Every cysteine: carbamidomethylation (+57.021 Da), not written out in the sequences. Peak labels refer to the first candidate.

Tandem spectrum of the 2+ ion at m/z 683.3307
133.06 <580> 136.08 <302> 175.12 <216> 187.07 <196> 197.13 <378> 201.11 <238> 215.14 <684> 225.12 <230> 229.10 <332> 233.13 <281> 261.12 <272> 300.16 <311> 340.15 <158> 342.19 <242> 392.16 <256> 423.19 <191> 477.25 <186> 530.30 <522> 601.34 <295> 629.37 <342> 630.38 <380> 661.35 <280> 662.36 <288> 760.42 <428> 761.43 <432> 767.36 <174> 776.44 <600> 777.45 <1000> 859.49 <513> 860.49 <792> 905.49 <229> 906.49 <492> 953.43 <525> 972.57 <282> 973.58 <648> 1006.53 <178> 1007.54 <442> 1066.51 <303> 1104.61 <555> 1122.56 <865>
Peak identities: 767.36 y7, 953.43 y9 +DA, 1066.51 y10 +L, 187.07 b2 +DA, 300.16 b3 +L, 136.08 Y immonium
Match: DALLDAYAEAADK
Chance of being right: 0.90
Chemical formula: C59H92N14O23
Mass error: +0.6 ppm
Intensity explained: 12%
Cleavages seen: 4 of 12
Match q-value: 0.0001
Measured neutral mass: 1364.647 Da
Order not shown by the fragments: D1-A2, D5-A6, Y7-K13
Probably co-isolated: ELDTEFVNLQR (2+), giving 175.12 y1, 530.30 y4, 629.37 y5, 776.44 y6, 905.49 y7, 1006.53 y8

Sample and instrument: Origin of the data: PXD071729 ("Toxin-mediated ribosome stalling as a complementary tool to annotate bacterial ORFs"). Sampled organism(s): Mycobacterium tuberculosis H37Rv. Protein digestion was performed with trypsin. Analysis was carried out on Orbitrap Eclipse.